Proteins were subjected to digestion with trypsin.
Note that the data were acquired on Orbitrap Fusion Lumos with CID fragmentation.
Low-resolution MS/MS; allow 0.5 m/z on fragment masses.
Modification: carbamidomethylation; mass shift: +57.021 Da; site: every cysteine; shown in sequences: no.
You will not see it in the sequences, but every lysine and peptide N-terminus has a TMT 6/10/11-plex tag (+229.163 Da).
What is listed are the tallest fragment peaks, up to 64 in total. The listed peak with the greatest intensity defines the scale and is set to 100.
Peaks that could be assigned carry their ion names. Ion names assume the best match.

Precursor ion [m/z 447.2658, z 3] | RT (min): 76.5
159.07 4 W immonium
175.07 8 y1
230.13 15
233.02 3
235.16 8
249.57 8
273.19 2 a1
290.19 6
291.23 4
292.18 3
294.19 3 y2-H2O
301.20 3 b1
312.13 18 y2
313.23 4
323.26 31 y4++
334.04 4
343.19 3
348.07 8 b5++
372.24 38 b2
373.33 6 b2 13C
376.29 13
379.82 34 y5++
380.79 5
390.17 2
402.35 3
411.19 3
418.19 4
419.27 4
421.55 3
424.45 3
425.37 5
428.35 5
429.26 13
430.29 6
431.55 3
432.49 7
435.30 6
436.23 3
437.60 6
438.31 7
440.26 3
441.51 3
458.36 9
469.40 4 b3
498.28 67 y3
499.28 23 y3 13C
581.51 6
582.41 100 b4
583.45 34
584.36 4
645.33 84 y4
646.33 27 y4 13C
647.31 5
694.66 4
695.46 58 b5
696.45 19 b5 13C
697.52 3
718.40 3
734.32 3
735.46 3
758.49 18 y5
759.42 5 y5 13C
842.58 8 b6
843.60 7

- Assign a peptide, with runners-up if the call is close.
  AAPILFWHR
Estimated confidence: confident, 99%

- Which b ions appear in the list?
  b1, b2, b3, b4, b5 and b6.

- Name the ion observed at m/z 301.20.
  For m/z 301.20, the assignment is b1: the first residue (A), charge 1+.

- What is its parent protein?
  Deoxyribodipyrimidine photo-lyase (phr, P05327, Synechococcus sp.), residues 2 to 10; it is shared, with other genes numbering 1.

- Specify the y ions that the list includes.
  y1, y2, y3, y4 and y5.